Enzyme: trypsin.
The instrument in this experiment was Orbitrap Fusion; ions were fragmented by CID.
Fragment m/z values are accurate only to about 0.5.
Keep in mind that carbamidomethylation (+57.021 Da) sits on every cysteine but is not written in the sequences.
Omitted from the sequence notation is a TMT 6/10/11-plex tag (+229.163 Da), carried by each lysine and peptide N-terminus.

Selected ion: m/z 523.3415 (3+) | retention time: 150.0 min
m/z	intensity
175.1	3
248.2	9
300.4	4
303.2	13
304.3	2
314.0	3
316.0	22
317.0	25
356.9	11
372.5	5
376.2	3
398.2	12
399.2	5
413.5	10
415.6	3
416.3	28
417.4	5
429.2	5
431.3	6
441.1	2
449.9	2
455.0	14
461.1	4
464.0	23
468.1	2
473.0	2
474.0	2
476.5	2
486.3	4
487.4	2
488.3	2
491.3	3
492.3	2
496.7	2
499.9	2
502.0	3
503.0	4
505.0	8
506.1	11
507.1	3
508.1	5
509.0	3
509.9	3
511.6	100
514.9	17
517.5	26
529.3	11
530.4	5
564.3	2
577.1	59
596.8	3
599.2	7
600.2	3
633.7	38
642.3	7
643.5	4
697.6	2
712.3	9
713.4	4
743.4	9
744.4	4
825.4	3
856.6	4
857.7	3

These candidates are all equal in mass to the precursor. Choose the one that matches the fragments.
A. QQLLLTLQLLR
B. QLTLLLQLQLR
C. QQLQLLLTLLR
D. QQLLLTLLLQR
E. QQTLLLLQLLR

D, sequence QQLLLTLLLQR.

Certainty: high, 99%
Explained peaks:
- b7-H2O^2+, 511.6
- b8^2+, 577.1
- b9^2+, 633.7
- y3, 416.3
- prec-H2O^3+, 517.5
- b6^2+, 464.0
- b6-H2O^2+, 455.0
- y2, 303.2
- y3-H2O, 398.2
- y4, 529.3
- b4^2+, 356.9
- b5^2+, 413.5
- y6, 743.4
- b4, 712.3
- b3, 599.2
- y5, 642.3
- y4 iso1, 530.4
- y3 iso1, 417.4
- y7, 856.6
- y6 iso1, 744.4
- b4 iso1, 713.4
- b2, 486.3
- y5 iso1, 643.5
- b5, 825.4
- b3 iso1, 600.2
- y1, 175.1
- y7 iso1, 857.7